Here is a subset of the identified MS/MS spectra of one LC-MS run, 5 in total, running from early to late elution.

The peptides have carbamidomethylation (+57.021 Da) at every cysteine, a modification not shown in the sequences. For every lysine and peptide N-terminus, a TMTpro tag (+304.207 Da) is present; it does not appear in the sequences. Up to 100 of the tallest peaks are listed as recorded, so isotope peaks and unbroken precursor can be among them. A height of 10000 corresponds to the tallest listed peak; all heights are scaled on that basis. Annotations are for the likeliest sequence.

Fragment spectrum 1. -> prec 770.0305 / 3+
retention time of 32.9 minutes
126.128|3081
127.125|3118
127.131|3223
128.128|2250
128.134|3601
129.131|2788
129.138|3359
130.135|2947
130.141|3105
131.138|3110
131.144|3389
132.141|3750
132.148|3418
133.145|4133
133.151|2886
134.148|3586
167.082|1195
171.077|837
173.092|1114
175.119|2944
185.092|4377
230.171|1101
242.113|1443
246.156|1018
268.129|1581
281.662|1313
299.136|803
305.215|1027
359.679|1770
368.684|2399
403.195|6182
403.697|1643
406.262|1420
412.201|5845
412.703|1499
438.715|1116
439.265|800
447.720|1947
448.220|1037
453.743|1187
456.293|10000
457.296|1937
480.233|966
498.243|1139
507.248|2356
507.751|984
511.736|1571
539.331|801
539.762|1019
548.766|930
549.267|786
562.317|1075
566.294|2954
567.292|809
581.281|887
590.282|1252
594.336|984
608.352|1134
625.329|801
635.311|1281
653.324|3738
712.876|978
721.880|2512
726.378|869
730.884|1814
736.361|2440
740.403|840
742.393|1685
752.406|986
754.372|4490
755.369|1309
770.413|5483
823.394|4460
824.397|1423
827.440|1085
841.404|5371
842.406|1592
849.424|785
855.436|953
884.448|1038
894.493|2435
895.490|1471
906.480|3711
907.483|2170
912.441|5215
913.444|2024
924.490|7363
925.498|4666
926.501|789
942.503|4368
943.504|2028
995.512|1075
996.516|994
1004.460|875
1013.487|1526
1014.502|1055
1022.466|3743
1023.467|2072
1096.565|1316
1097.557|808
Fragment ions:
  175.12 y1+ +R
  246.16 y2+ +A
  456.29 y4+ +PI
  1022.47 y9+
  511.74 y9++
  406.26 b1+ +T
  566.29 b2+ +C
  653.32 b3+ +S
  754.37 b4+ +T
  841.40 b5+ +S
  912.44 b6+ +A
  1013.49 b7+ +T
  439.27 y4-NH3+
  539.33 y5-H3PO4+
  740.40 y7-H3PO4+
  827.44 y8-H3PO4+
  924.49 y9-H3PO4+
  1004.46 y9-H2O+
  1096.57 y11-H3PO4+
  635.31 b3-H2O+
  736.36 b4-H2O+
  823.39 b5-H2O+
  625.33 a3+
  726.38 a4+
  884.45 a6+
  167.08 int PS-H2O
  173.09 int AT
  185.09 int PS
  299.14 int PSN
  305.22 cleaved tag
  126.13 reporter
  127.13 reporter
  127.13 reporter
  128.13 reporter
  128.13 reporter
  129.13 reporter
  129.14 reporter
  130.14 reporter
  130.14 reporter
  131.14 reporter
  131.14 reporter
  132.14 reporter
  132.15 reporter
  133.15 reporter
  133.15 reporter
  134.15 reporter
  457.30 y4+ 13C
  567.29 b2+ 13C
  755.37 b4+ 13C
  824.40 b5-H2O+ 13C
  842.41 b5+ 13C
  913.44 b6+ 13C
  925.50 y9-H3PO4+ 13C
  926.50 y9-H3PO4+ 13C2
  1023.47 y9+ 13C
Rank 1: TCSTSATTTAPSNST[Phospho]PIAR
Chance of being right: 90%
Other possibilities: TCSTSATTTAPSNS[Phospho]TPIAR [10%]
The fragments leave the site open.
Modified residues: phosphorylation on T15; Molecular formula: C84[13C]7H156N25[15N]2O38PS; Backbone bonds with an ion: 11 of 18

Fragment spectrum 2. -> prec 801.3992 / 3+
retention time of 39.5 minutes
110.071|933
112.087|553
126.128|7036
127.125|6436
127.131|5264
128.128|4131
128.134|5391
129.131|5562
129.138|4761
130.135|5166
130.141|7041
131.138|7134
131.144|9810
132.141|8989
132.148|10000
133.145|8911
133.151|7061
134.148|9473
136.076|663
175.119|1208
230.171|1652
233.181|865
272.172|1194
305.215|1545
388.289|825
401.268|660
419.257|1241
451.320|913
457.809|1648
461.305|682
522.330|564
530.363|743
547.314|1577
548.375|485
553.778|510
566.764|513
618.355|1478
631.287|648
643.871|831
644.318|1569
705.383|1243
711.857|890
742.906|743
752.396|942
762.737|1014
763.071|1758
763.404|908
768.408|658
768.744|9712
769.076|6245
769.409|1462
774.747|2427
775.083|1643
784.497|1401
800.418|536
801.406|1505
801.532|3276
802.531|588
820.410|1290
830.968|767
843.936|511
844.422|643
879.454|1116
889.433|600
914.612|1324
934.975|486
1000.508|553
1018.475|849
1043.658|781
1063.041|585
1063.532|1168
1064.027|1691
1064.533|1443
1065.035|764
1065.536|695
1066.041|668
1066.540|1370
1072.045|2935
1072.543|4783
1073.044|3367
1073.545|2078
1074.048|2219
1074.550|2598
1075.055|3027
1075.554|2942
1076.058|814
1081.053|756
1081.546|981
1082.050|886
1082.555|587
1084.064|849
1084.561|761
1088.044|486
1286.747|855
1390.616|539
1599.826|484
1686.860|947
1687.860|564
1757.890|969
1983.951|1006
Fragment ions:
  175.12 y1+ +R
  272.17 y2+ +P
  401.27 y4++ +PK
  914.61 y5+ +L
  457.81 y5++
  1043.66 y6+ +E
  522.33 y6++
  1286.75 y8+ +NE
  643.87 y8++
  1983.95 y14+
  419.26 b1+ +N
  547.31 b2+ +Q
  618.36 b3+ +A
  705.38 b4+ +S
  820.41 b5+ +D
  784.50 y4-NH3+
  742.91 y10-H3PO4++
  1599.83 y11-H3PO4+
  1686.86 y12-H3PO4+
  843.94 y12-H3PO4++
  1757.89 y13-H3PO4+
  879.45 y13-H3PO4++
  889.43 b6-H3PO4+
  1018.48 b7-H3PO4+
  1390.62 b10-H3PO4+
  768.74 parent-H3PO4+++
  530.36 int PK
  112.09 imm. R-NH3
  305.22 cleaved tag
  126.13 reporter
  127.13 reporter
  127.13 reporter
  128.13 reporter
  128.13 reporter
  129.13 reporter
  129.14 reporter
  130.14 reporter
  130.14 reporter
  131.14 reporter
  131.14 reporter
  132.14 reporter
  132.15 reporter
  133.15 reporter
  133.15 reporter
  134.15 reporter
  769.08 parent-H3PO4+++ 13C
  769.41 parent-H3PO4+++ 13C2
  1687.86 y12-H3PO4+ 13C
Rank 1: NQASDS[Phospho]ENEELPKPR
Chance of being right: 99%
Modified residues: phosphorylation on S6; Molecular formula: C85[13C]14H163N24[15N]4O38P; Backbone bonds with an ion: 11 of 14

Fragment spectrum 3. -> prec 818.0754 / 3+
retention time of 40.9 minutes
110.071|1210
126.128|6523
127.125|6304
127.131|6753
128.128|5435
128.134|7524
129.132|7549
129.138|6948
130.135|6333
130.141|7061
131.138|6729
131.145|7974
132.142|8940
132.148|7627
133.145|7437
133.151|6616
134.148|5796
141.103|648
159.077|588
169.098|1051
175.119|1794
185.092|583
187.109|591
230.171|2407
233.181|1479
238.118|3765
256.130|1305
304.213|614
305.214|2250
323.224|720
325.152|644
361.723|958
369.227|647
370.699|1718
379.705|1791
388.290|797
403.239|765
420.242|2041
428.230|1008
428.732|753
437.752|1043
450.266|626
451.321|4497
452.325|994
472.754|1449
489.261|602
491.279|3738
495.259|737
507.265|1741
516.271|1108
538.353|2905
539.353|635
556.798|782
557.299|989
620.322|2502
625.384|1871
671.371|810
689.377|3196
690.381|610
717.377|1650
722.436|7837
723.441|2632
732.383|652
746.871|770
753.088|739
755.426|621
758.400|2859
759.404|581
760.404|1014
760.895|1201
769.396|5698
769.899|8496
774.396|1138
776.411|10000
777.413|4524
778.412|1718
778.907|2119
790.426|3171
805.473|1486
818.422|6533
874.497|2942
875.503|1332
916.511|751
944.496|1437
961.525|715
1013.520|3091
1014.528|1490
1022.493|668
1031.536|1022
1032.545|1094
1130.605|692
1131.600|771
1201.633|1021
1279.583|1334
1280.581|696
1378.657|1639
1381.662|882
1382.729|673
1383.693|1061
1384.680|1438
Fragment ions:
  451.32 y1+ +K
  538.35 y2+ +S
  625.38 y3+ +S
  722.44 y4+ +P
  361.72 y4++
  420.24 b1+ +D
  491.28 b2+ +A
  689.38 b4+ +PT
  776.41 b5+ +S
  944.50 b7+ +PA
  1031.54 b8+ +S
  1130.61 b9+ +V
  1201.63 b10+ +A
  805.47 y5-H3PO4+
  403.24 y5-H3PO4++
  671.37 b4-H2O+
  758.40 b5-H2O+
  1013.52 b8-H2O+
  916.51 a7+
  238.12 int SPA-H2O
  256.13 int SPA
  305.21 cleaved tag
  126.13 reporter
  127.13 reporter
  127.13 reporter
  128.13 reporter
  128.13 reporter
  129.13 reporter
  129.14 reporter
  130.14 reporter
  130.14 reporter
  131.14 reporter
  131.15 reporter
  132.14 reporter
  132.15 reporter
  133.15 reporter
  133.15 reporter
  134.15 reporter
  452.33 y1+ 13C
  539.35 y2+ 13C
  690.38 b4+ 13C
  723.44 y4+ 13C
  759.40 b5-H2O+ 13C
  777.41 b5+ 13C
  778.41 b5+ 13C2
  1014.53 b8-H2O+ 13C
  1032.55 b8+ 13C
  1131.60 b9+ 13C
Rank 1: DAPTSPASVASSSST[Phospho]PSSK
Chance of being right: 85%
Other possibilities: other [15%]
Modified residues: phosphorylation on T15; Molecular formula: C87[13C]14H169N22[15N]4O41P; Backbone bonds with an ion: 12 of 18

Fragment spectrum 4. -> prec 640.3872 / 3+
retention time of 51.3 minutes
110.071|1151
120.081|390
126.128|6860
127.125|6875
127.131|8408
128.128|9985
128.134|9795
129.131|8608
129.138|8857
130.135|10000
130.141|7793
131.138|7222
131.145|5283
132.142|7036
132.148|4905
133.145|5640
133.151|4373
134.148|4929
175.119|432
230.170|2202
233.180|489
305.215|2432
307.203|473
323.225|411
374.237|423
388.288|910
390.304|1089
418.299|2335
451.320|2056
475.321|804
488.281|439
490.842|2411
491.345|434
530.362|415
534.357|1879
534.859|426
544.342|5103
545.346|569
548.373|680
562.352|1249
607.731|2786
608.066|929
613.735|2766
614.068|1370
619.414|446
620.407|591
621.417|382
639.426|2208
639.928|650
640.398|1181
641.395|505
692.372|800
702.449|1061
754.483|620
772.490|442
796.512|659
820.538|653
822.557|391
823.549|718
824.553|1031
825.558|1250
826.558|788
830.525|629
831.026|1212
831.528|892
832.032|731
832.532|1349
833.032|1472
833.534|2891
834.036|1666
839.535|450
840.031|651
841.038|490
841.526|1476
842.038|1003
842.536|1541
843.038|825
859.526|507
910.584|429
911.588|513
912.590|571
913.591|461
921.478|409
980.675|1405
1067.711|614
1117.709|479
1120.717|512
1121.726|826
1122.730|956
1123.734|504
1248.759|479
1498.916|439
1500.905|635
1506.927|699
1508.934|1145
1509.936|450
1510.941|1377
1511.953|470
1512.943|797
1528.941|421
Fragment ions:
  451.32 y1+ +K
  980.68 y3+ +PK
  490.84 y3++
  1067.71 y4+ +S
  534.36 y4++
  418.30 b1+ +I
  475.32 b2+ +G
  702.45 y8-H3PO4++
  544.34 b3-H3PO4+
  754.48 b5-H3PO4+
  921.48 b6-H2O+
  390.30 a1+
  607.73 parent-H3PO4+++
  305.22 cleaved tag
  126.13 reporter
  127.13 reporter
  127.13 reporter
  128.13 reporter
  128.13 reporter
  129.13 reporter
  129.14 reporter
  130.14 reporter
  130.14 reporter
  131.14 reporter
  131.15 reporter
  132.14 reporter
  132.15 reporter
  133.15 reporter
  133.15 reporter
  134.15 reporter
  491.35 y3++ 13C
  534.86 y4++ 13C
  545.35 b3-H3PO4+ 13C
  608.07 parent-H3PO4+++ 13C
Rank 1: IGS[Phospho]PLSPKK
Chance of being right: 90%
Other possibilities: IGSPLS[Phospho]PKK [10%]
The fragments leave the site open.
Modified residues: phosphorylation on S3; Molecular formula: C66[13C]21H151N14[15N]6O24P; Backbone bonds with an ion: 5 of 8

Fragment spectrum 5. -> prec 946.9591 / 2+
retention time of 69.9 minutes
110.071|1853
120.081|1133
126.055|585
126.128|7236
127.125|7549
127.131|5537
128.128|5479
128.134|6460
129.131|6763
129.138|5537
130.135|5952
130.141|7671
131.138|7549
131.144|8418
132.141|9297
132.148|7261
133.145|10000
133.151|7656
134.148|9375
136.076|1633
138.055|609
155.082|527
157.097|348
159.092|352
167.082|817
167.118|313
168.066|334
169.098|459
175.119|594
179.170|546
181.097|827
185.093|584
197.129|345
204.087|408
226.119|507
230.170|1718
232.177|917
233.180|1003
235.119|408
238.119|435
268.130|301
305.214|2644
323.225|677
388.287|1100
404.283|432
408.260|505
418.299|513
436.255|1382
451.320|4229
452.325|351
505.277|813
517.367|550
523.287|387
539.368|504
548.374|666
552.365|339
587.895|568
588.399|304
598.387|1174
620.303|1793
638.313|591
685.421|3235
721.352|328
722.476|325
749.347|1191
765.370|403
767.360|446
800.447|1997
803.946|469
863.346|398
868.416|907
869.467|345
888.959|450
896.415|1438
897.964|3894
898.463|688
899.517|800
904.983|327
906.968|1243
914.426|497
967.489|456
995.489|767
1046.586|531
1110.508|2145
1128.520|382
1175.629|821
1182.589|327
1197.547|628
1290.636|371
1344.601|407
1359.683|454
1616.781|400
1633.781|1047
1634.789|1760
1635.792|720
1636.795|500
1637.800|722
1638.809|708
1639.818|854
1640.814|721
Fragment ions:
  451.32 y1+ +K
  598.39 y2+ +F
  685.42 y3+ +S
  800.45 y4+ +D
  899.52 y5+ +V
  1046.59 y6+ +F
  1175.63 y7+ +E
  436.26 b1+ +M
  1359.68 y9-H3PO4+
  505.28 b2-H3PO4+
  620.30 b3-H3PO4+
  749.35 b4-H3PO4+
  896.42 b5-H3PO4+
  995.49 b6-H3PO4+
  1110.51 b7-H3PO4+
  1197.55 b8-H3PO4+
  1344.60 b9-H3PO4+
  408.26 a1+
  897.96 parent-H3PO4++
  120.08 imm. F
  305.21 cleaved tag
  126.13 reporter
  127.13 reporter
  127.13 reporter
  128.13 reporter
  128.13 reporter
  129.13 reporter
  129.14 reporter
  130.14 reporter
  130.14 reporter
  131.14 reporter
  131.14 reporter
  132.14 reporter
  132.15 reporter
  133.15 reporter
  133.15 reporter
  134.15 reporter
  452.33 y1+ 13C
  898.46 parent-H3PO4++ 13C
Rank 1: MS[Phospho]DEFVDSFK
Chance of being right: 90%
Modified residues: phosphorylation on S2; Molecular formula: C69[13C]14H128N13[15N]4O28PS; Backbone bonds with an ion: 8 of 9

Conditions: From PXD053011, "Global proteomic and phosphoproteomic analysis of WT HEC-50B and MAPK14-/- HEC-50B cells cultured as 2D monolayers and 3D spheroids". Sample: Homo sapiens. Experimental condition: strain: HEC-50B; material: cells; time: 12 days culture; extract: phosphopeptides (Fe-NTA enrichment); mixed conditions: wild type and MAPK14 knockout, 2D monolayer and 3D spheroid; fraction: 2. Enzyme: trypsin. Precursors were fragmented using HCD; instrument: Orbitrap Exploris 480.